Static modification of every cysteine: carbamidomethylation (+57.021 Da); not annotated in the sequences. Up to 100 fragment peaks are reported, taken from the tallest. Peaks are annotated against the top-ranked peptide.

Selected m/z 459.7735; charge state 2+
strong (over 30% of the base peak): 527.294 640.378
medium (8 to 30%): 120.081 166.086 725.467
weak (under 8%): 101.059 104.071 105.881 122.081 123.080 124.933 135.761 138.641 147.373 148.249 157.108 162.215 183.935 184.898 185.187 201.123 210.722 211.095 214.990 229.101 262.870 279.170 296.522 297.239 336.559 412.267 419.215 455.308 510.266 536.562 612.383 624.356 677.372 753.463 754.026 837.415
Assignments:
- 527.294: b5
- 640.378: b6
- 166.086: y1
- 120.081: immonium F
- 725.467: a7
- 753.463: b7
- 510.266: b5-NH3
- 279.170: y2
- 612.383: a6
- 412.267: b4
Candidate: RAIADILF, 0.99
Calculated monoisotopic mass: 917.5335 Da
Matched intensity: 79%
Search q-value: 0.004
Protein: Peptidase M16 N-terminal domain-containing protein (ucr-2.3, Q9TZ33)
Position in protein: 354-361
Specificity: one end was not made by the enzyme
Stretches of unproven order: R1-A4

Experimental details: Species: Caenorhabditis elegans. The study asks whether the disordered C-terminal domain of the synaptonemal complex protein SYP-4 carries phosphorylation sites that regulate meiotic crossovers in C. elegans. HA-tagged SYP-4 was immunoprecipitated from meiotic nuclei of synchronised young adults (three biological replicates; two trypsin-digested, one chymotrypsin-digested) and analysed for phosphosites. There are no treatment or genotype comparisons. Sample conditions: strain: syp-4::ha(ie29); gfp::cosa-1(meIs8); genotype: HA-tagged SYP-4, GFP-tagged COSA-1; material: meiotic nuclei from germline; time: young adult (48 hours after L1); medium: peptone-enriched nematode growth medium with E. coli OP50; treatment: bait: anti-HA antibody (SYP-4::HA); extract: anti-HA immunoprecipitation, in-gel digestion. The enzyme used for digestion was chymotrypsin.